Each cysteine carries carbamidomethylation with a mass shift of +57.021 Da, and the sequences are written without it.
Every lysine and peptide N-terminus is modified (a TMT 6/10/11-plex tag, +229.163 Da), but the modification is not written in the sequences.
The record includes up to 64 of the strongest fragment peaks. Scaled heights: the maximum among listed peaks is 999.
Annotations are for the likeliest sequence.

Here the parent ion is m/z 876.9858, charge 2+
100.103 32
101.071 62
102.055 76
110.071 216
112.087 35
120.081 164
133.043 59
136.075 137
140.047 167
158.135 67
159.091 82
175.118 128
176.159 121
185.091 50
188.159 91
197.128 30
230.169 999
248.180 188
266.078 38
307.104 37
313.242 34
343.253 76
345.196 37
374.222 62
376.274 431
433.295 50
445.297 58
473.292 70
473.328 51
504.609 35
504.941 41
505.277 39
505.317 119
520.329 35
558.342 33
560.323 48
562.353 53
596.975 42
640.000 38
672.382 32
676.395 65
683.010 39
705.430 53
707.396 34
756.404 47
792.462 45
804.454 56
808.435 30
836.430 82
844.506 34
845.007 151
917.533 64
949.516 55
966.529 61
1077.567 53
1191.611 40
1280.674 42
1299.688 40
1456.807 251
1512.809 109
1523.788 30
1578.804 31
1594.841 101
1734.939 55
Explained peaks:
* 101.071 = immonium Q
* 102.055 = immonium E
* 120.081 = immonium F
* 159.091 = immonium W
* 230.169 = intact tag
* 374.222 = b2
* 376.274 = y1
* 445.297 = a3
* 473.292 = b3
* 560.323 = b4
* 562.353 = y2
* 676.395 = y3
* 707.396 = b5
* 804.454 = y4
* 808.435 = a6
* 836.430 = b6
* 917.533 = y5
* 949.516 = b7
* 1077.567 = b8
* 1191.611 = b9
* 1280.674 = y8
Likeliest peptide: GSVSFELQNWK (confidence 0.99)
Mods: only the fixed ones
Calculated monoisotopic mass: 1751.9612 Da
Precursor mass error: -2.4 ppm
Matched intensity: 46%
Bonds covered: 9 of 10
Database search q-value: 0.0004
Taxon: Nematostella vectensis
Precursor neutral mass: 1751.957 Da

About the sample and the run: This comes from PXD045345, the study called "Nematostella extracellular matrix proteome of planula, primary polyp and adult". The analysed material came from Nematostella vectensis. The sample: material: decellularized mesoglea (extracellular matrix). Digestion of the proteins employed trypsin. Spectra were acquired on Q Exactive.